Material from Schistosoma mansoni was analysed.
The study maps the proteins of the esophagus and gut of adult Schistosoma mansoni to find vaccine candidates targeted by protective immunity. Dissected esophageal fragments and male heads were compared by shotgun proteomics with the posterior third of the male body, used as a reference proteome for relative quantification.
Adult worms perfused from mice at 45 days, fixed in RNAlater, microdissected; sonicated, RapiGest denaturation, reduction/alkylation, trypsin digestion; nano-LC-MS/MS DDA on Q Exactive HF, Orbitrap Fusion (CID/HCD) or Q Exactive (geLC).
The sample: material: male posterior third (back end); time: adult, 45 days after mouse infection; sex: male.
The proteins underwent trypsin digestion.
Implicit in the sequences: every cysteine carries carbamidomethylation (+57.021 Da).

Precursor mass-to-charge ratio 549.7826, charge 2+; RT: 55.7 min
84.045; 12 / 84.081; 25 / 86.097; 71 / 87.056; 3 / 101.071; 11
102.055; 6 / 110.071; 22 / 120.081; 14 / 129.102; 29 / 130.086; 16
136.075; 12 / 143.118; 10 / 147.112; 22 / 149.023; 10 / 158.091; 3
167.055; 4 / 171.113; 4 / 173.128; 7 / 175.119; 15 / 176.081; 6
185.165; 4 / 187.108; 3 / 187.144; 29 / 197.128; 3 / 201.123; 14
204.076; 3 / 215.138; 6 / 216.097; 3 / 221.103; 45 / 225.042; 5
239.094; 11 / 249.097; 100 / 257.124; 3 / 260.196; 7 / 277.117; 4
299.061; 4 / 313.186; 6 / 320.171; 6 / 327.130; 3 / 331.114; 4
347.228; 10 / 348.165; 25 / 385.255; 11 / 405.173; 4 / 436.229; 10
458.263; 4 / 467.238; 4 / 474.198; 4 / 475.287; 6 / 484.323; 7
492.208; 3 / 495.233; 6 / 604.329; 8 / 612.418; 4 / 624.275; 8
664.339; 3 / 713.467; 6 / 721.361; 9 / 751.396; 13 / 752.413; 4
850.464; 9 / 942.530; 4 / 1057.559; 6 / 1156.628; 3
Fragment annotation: 84.045: a1; 84.081: imm(K-NH3); 86.097: imm(L/I); 101.071: imm(Q); 102.055: imm(E); 110.071: imm(H); 120.081: imm(F); 129.102: y1-H2O; 130.086: y1-NH3; 147.112: y1; 173.128: int SL-CO; 201.123: int SL; 216.097: int QS; 221.103: a2; 249.097: b2; 260.196: y2; 277.117: int FE; 320.171: a3; 347.228: y3; 348.165: b3; 405.173: int FEQ; 458.263: y4-NH3; 467.238: a4; 475.287: y4; 492.208: int FEQS; 495.233: b4; 604.329: y5; 624.275: b5; 751.396: y6; 850.464: y7
Possible sequences:
1. [Gln->pyro-Glu]-QHVFEQSLK (confidence 99%)
PTMs: cyclisation to pyroglutamate on the N-terminus | Molecular formula: C50H75N13O15 | Monoisotopic mass: 1097.5506 Da | Explained intensity: 70% | Cleavages seen: 7 of 8 | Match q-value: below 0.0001 | Precursor neutral mass: 1097.551 Da | Stretches of unproven order: Q1-H2